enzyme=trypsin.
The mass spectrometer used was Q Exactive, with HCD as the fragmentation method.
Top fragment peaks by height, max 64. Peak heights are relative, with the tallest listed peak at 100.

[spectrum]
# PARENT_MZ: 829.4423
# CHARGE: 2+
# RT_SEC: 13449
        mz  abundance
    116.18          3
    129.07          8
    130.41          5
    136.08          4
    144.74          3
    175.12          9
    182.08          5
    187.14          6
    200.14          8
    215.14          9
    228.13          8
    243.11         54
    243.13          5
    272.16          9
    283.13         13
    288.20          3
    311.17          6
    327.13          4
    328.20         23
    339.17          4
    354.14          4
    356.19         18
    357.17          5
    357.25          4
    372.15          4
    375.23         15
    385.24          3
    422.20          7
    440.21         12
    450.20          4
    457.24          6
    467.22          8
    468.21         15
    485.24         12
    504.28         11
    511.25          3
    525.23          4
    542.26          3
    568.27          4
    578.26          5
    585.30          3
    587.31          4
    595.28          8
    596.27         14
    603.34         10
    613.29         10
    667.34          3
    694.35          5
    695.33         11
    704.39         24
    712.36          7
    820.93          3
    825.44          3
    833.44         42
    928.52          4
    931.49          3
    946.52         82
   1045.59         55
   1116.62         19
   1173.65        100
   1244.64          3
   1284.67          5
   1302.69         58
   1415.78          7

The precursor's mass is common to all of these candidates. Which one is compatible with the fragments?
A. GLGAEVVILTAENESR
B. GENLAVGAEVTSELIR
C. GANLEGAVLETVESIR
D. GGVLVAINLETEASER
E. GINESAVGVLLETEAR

Option C, GANLEGAVLETVESIR. The b and y ion matches total 2 for A, 6 for B, 21 for C, 1 for D and 1 for E.

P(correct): 99%
Assigned peaks: y11 1173.65; y8 946.52; y12 1302.69; y9 1045.59; b3 243.11; y7 833.44; y6 704.39; a4 328.20; y10 1116.62; b4 356.19; y3 375.23; b5-NH3 468.21; b7-NH3 596.27; b5 485.24; y4 504.28; b8-NH3 695.33; b7 613.29; y5 603.34; y1 175.12; int LE-CO 215.14; b5-H2O 467.22; int NL 228.13; b2 129.07; int NL-CO 200.14; b7-H2O 595.28; b8 712.36; y13 1415.78; a5 457.24; b8-H2O 694.35; y12-H2O 1284.67; int LE 243.13; b4-NH3 339.17; y8-H2O 928.52; b6-NH3 525.23; b6 542.26; b9 825.44; precursor-NH3²⁺ 820.93; y2 288.20; a7 585.30